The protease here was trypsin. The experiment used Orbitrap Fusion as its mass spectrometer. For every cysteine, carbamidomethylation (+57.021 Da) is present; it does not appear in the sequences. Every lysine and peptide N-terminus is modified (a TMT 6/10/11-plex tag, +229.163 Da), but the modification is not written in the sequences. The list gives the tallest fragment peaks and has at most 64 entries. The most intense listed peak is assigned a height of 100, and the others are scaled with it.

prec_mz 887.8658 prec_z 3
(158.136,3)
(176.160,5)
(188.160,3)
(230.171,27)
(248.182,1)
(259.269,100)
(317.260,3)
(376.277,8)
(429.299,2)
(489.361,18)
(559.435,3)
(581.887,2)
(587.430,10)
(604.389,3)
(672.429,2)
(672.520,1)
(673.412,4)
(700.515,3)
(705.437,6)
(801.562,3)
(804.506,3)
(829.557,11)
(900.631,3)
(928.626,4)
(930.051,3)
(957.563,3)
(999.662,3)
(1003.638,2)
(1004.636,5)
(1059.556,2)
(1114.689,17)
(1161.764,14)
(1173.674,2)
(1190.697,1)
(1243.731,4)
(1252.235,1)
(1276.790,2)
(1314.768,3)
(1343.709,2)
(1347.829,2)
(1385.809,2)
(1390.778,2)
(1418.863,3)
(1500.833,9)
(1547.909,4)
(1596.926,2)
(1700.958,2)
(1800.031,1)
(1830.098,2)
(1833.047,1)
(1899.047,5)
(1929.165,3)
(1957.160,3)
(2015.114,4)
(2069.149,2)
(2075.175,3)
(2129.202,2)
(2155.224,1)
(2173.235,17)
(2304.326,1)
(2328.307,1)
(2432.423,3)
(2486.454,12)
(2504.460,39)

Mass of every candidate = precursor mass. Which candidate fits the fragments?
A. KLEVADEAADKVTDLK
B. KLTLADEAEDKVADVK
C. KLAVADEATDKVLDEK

A fits best. Matches (b and y ions) = 24 for A, 5 for B and 6 for C.

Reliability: 99%
Ions assigned:
- whole tag, 230.171
- y1, 376.277
- y2, 489.361
- a1, 559.435
- b1, 587.430
- y3, 604.389
- a2, 672.520
- internal DKVT, 673.412
- b2, 700.515
- y4, 705.437
- a3, 801.562
- y5, 804.506
- b3, 829.557
- a4, 900.631
- b4, 928.626
- b5, 999.662
- b6, 1114.689
- y6, 1161.764
- b7, 1243.731
- y7, 1276.790
- b8, 1314.768
- y8, 1347.829
- b9, 1385.809
- y9, 1418.863
- b10, 1500.833
- y10, 1547.909
- y13, 1833.047
- a12, 1929.165
- b12, 1957.160
- y15, 2075.175
- b14-H2O, 2155.224
- b14, 2173.235